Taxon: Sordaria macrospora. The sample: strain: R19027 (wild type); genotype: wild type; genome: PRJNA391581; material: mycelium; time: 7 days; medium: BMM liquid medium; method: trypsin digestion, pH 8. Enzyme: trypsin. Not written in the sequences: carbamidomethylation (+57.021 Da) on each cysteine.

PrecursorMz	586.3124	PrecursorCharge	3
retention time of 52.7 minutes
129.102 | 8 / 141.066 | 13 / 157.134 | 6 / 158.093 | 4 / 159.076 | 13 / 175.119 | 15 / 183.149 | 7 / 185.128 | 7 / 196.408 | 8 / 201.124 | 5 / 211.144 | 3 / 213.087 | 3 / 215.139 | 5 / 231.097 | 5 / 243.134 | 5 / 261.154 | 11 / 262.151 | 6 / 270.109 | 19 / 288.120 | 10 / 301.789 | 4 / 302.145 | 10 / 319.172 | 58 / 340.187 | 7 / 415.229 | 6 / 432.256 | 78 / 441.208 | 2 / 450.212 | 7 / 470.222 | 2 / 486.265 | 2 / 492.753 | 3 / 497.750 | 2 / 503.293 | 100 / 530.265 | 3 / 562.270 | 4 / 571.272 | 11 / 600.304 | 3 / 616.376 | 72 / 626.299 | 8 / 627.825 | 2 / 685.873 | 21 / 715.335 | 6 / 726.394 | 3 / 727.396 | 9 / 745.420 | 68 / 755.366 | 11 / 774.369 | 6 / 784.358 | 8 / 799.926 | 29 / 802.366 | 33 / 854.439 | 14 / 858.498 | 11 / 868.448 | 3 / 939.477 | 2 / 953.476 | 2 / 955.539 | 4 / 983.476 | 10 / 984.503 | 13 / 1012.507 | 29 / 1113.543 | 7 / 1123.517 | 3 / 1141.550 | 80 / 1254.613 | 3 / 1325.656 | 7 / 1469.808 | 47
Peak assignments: 175.119 = y1 +R; 262.151 = y2 +S; 319.172 = y3 +G; 432.256 = y4 +L; 503.293 = y5 +A; 616.376 = y6 +L; 745.420 = y7 +E; 858.498 = y8 +L; 685.873 = y13++; 1469.808 = y14 +V; 799.926 = y15++ +E; 159.076 = b2 +GT; 288.120 = b3 +E; 600.304 = b6 +VGR; 715.335 = b7 +D; 802.366 = b8 +S; 450.212 = b9++ +P; 1012.507 = b10 +L; 1141.550 = b11 +E; 571.272 = b11++; 1254.613 = b12 +L; 627.825 = b12++; 1325.656 = b13 +A; 158.093 = y1-NH3; 302.145 = y3-NH3; 415.229 = y4-NH3; 486.265 = y5-NH3; 726.394 = y14-H2O++; 141.066 = b2-H2O; 270.109 = b3-H2O; 784.358 = b8-H2O; 441.208 = b9-H2O++; 497.750 = b10-H2O++; 562.270 = b11-H2O++; 774.369 = a8; 984.503 = a10; 157.134 = int(LA-CO); 183.149 = int(PL-CO); 185.128 = int(LA); 211.144 = int(PL); 213.087 = int(TE-H2O); 215.139 = int(LE-CO); 231.097 = int(TE); 243.134 = int(LE); 340.187 = int(PLE)
Proposed sequence: GTEVGRDSPLELALGSR
Est. probability: 0.99
Close rivals: none found
Modified residues: none
Chemical formula: C73H125N23O27
Monoisotopic mass: 1755.9115 Da
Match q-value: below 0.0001
Protein: Dolichyl-phosphate-mannose--protein mannosyltransferase (SMACR_02375, A0A8S8ZR10)
Residues: 335-351
Species: Sordaria macrospora
Observed mass: 1755.915 Da